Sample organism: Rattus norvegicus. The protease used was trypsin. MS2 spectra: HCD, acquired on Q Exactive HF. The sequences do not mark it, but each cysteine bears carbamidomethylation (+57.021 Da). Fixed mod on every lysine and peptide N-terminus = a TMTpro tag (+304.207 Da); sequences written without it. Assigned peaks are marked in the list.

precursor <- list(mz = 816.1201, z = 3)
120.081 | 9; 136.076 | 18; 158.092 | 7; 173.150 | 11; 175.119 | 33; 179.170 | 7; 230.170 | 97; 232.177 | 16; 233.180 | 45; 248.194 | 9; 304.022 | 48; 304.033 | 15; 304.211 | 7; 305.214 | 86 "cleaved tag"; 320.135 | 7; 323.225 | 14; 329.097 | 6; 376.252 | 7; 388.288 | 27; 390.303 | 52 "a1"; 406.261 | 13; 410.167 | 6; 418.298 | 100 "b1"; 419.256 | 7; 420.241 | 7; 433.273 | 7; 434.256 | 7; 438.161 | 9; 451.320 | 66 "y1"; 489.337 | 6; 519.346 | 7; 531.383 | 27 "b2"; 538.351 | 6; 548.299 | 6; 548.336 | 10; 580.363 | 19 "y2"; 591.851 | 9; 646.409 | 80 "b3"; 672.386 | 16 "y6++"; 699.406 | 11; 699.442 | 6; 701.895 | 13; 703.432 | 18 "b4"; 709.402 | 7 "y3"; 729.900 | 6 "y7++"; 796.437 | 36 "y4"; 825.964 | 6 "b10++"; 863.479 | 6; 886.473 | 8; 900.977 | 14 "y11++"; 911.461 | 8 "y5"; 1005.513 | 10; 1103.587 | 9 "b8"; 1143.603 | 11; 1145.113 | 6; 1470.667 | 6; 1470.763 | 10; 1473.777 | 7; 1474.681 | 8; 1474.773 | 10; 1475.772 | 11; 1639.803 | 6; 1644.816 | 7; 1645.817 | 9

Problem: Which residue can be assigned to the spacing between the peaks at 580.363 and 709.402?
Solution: Peak-to-peak difference 129.039; matches glutamate (E), residue mass 129.043.

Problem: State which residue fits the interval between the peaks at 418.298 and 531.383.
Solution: They sit 113.085 apart, and that matches leucine or isoleucine (L/I) (residue mass 113.084).

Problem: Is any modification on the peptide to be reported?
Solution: None to report.

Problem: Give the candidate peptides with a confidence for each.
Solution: LLDGPSTDKDSEEK (confident)

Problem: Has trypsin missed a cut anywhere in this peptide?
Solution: 1, after K9.

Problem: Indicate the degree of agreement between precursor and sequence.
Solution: Against the calculated m/z of 816.1213, the error is -1.5 ppm.

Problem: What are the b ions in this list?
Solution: b1, b2, b3, b4, b8 and b10.

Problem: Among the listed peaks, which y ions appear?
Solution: y1, y2, y3, y4, y5, y6, y7 and y11.